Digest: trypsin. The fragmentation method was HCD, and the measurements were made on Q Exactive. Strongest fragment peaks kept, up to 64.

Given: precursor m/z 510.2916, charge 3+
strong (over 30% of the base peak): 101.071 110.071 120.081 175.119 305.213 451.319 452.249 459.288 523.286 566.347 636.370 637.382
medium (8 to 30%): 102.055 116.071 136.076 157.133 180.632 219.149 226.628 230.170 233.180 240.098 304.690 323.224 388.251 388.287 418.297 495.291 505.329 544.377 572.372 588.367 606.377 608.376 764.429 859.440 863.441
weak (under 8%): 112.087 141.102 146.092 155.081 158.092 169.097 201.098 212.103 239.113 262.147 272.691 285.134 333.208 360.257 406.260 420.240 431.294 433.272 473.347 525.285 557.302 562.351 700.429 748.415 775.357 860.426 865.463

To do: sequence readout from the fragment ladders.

Precursor m/z 510.2916, charge 3+, neutral mass 1527.853 Da.

y ladder, starting at 19.018 for water plus a proton, read from the C-terminus:
y1 451.319: +432.301 = K(+304.21)
y2 566.347: +115.028 = D
y3 637.382: +71.035 = A
Whole peptide (MH+) minus the last y ion: 891.48 = a stretch of undetermined residues

The b series goes from the N-terminus, and its starting value is a proton (1.007):
b1 452.249: +451.242 = M(+15.99) with the terminal +304.21
b2 523.286: +71.037 = A
b3 636.370: +113.084 = L/I
b4 764.429: +128.059 = Q

Across the two ladders, b 764.429 to the complement of y 637.382: 128.06 = Q

Matched to [TMTpro]-M[Oxidation]AIQQADK[TMTpro], 1527.858 Da calc. The mass differences alone cannot distinguish L from I.

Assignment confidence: 99%
Explained peaks: 451.319 y1, 566.347 y2, 637.382 y3, 452.249 b1, 523.286 b2, 636.370 b3, 764.429 b4, 748.415 y4-NH3, 459.288 b2-CH4SO, 572.372 b3-CH4SO, 700.429 b4-CH4SO, 495.291 a2, 608.376 a3, 101.071 immonium Q, 305.213 intact tag